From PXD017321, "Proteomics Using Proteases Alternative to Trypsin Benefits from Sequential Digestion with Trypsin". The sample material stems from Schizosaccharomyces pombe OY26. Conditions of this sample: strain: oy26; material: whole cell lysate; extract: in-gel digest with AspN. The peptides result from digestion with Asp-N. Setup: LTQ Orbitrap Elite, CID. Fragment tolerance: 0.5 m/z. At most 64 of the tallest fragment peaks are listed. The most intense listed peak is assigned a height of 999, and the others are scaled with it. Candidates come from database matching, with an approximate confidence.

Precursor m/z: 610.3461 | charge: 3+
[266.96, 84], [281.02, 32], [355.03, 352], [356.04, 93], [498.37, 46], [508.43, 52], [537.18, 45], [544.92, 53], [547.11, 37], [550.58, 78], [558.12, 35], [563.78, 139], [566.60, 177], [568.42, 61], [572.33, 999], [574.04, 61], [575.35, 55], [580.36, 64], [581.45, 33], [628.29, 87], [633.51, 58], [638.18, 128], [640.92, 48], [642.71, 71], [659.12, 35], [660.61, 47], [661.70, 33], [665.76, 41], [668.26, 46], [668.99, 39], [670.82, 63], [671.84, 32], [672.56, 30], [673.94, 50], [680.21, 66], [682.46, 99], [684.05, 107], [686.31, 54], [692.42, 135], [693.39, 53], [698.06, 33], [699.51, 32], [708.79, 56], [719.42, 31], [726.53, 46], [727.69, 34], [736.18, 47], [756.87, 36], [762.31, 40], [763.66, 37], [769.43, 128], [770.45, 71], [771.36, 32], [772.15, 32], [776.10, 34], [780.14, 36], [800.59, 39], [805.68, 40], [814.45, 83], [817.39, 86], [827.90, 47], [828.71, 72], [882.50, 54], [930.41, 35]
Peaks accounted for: 699.51 -> y6 | 563.78 -> y10++ | 692.42 -> y12++ | 814.45 -> y14++ | 572.33 -> y15+++ | 575.35 -> b5 | 817.39 -> b7 | 930.41 -> b8 | 682.46 -> y6-NH3 | 769.43 -> y7-NH3 | 628.29 -> y5 or y11++
Proposed sequence: DSSREELILSALRALR
Confidence: secure
Mods: none
Chemical formula: C77H137N25O26
Monoisotopic mass: 1828.0167 Da
Share of listed intensity explained: 38%
Bond coverage: 8 of 15
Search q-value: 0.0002
From protein: Probable proteasome subunit alpha type-6 (SPAC6G10.04c, O14250)
Neutral mass: 1828.016 Da